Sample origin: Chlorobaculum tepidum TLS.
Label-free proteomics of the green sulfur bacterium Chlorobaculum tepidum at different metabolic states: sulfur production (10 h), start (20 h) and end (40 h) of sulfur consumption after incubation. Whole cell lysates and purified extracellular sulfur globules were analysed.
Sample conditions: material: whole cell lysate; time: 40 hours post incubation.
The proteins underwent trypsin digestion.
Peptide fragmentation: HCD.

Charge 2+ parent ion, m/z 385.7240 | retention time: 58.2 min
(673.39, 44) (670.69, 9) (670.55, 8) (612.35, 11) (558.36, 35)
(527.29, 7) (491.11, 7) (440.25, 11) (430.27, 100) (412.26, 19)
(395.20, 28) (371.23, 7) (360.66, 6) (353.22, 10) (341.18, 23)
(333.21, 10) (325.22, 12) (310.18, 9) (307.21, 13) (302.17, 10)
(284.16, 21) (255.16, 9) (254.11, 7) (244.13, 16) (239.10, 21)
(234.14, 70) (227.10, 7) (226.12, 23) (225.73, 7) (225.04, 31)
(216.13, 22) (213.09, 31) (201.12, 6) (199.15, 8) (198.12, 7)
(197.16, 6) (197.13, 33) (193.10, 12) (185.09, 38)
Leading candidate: PDKPVSK
Confidence: 98%
Formula: C34H59N9O11; Calculated mass: 769.4334 Da; Cleavages seen: 5 of 6; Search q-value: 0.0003; Protein match: Large ribosomal subunit protein uL16 (rplP, Q8KAH9); Protein positions: 70-76; Organism: Chlorobaculum tepidum; Precursor neutral mass: 769.433 Da; Peptide ends: one end was not made by the enzyme; Stretches of unproven order: S6-K7
Fragment annotation: y4 (430.27), y2 (234.14), y6 (673.39), a2 (185.09), y5 (558.36), internal PV (197.13), b2 (213.09), b3 (341.18), y2-H2O (216.13), internal PVS (284.16), y4-H2O (412.26), internal DK (244.13), internal KPV (325.22), internal DKPV (440.25), y3 (333.21)